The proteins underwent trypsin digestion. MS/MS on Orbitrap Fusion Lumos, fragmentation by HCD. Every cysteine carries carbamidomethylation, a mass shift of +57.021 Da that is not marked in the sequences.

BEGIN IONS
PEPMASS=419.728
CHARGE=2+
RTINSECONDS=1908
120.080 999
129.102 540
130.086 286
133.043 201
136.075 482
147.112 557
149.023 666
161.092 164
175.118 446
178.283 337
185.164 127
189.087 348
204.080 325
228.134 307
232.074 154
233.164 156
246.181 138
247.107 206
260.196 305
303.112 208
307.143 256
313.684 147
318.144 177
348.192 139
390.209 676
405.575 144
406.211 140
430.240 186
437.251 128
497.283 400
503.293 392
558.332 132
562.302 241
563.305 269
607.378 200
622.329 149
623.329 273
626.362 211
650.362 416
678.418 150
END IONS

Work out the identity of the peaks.
y(1)	147.11
y(1)-H2O	129.10
imm(Y)	136.08
a(2)	204.08
y(2)	260.20
y(1)-NH3	130.09
b(3)	303.11
a(1)	133.04
y(5)	607.38
b(2)	232.07
y(6)	678.42
internal-AYI	348.19

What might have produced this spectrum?
* CAAYIIK (0.95)

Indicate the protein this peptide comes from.
E3 ubiquitin-protein ligase RNF19A (RNF19A, Q9NV58), residues 304 to 310.

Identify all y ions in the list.
y1, y2, y5 and y6.

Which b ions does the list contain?
b2 and b3.

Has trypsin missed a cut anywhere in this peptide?
There are none.